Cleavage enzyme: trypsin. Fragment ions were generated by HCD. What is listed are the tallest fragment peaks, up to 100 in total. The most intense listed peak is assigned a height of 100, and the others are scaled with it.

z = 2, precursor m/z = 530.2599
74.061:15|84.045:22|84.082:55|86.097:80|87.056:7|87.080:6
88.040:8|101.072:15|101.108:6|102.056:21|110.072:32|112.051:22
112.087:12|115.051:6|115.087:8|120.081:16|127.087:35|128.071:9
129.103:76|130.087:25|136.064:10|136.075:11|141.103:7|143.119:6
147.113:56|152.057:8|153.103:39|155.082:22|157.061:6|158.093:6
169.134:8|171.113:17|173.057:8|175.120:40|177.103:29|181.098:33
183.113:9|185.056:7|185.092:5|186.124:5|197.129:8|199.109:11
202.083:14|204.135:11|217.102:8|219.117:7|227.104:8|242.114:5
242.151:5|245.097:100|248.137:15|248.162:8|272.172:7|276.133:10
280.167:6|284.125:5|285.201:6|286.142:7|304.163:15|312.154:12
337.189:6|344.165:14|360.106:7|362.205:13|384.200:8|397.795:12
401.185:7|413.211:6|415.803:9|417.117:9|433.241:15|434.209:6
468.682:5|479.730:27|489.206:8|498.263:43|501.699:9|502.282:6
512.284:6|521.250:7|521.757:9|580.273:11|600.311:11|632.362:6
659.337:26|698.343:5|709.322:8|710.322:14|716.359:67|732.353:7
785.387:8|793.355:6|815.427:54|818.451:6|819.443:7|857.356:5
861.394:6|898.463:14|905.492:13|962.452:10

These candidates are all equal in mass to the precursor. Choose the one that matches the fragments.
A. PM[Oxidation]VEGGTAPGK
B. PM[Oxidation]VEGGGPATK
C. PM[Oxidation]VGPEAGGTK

C: PM[Oxidation]VGPEAGGTK. Matched b and y ions stand at 7 for A, 7 for B and 10 for C.

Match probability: 99%
Annotated peaks: imm(T) = 74.06; imm(E-H2O) = 84.05; imm(K-NH3) = 84.08; imm(K) = 101.11; imm(E) = 102.06; y1-H2O = 129.10; y1-NH3 = 130.09; y1 = 147.11; b2-CH4SO = 181.10; a2 = 217.10; b2 = 245.10; y2 = 248.16; b3-CH4SO = 280.17; int(GPE) = 284.13; b4-CH4SO = 337.19; b3 = 344.17; y4 = 362.21; b4 = 401.19; y5 = 433.24; prec-CH4SO^2 = 498.26; y7 = 659.34; y8-H2O = 698.34; y8 = 716.36; y9 = 815.43; y10-CH4SO = 898.46